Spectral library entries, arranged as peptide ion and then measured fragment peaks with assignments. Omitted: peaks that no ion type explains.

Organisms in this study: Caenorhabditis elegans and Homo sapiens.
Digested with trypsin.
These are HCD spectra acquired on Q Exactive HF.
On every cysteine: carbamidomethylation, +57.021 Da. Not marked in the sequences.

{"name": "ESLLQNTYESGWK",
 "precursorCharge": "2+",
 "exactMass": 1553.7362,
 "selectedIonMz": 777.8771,
 "msms": {"129.102": [555, "y1-18"], "130.087": [290, "y1-17"], "136.076": [829, "imm Y"], "147.113": [636, "y1"], "159.092": [232, "imm W"], "173.129": [251, "int SL-28"], "189.087": [271, "a2"], "199.071": [710, "b2-18"], "199.181": [366, "int LL-28"], "201.124": [367, "int SL"], "216.098": [765, "int NT"], "217.082": [686, "b2"], "227.176": [188, "int LL"], "242.150": [454, "int LQ"], "312.156": [1000, "b3-18"], "330.167": [538, "b3"], "333.192": [160, "y2"], "390.214": [253, "y3"], "477.248": [628, "y4"], "606.293": [291, "y5"], "769.352": [341, "y6"], "870.394": [396, "y7"], "967.423": [156, "y8-17"], "984.444": [712, "y8"], "1094.494": [206, "y9-18"], "1095.470": [418, "y9-17"], "1112.504": [397, "y9"], "1225.593": [312, "y10"]}}
Posterior probability: 0.99

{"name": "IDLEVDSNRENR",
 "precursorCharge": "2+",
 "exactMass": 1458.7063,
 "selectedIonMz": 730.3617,
 "msms": {"102.055": [109, "imm E"], "112.087": [63, "imm R-17"], "175.119": [296, "y1"], "201.123": [180, "a2"], "215.139": [265, "int LE-28"], "225.122": [57, "int LE-18"], "229.118": [217, "b2"], "243.134": [208, "int LE"], "272.133": [67, "y2-17"], "289.162": [257, "y2"], "342.200": [115, "b3"], "358.162": [135, "int DLE"], "388.194": [606, "y6(2+)"], "437.195": [94, "y7-17(2+)"], "471.243": [129, "b4"], "495.244": [190, "y8(2+)"], "616.304": [1000, "y10(2+)"], "673.809": [58, "y11(2+)"], "721.354": [157, "prec-18(2+)"], "758.341": [81, "y6-17"], "873.377": [109, "y7-17"], "972.458": [128, "y8-17"], "1101.482": [85, "y9-17"], "1171.541": [151, "b10"], "1285.591": [57, "b11"], "1329.594": [61, "y11-17"]}}
Posterior probability: 0.99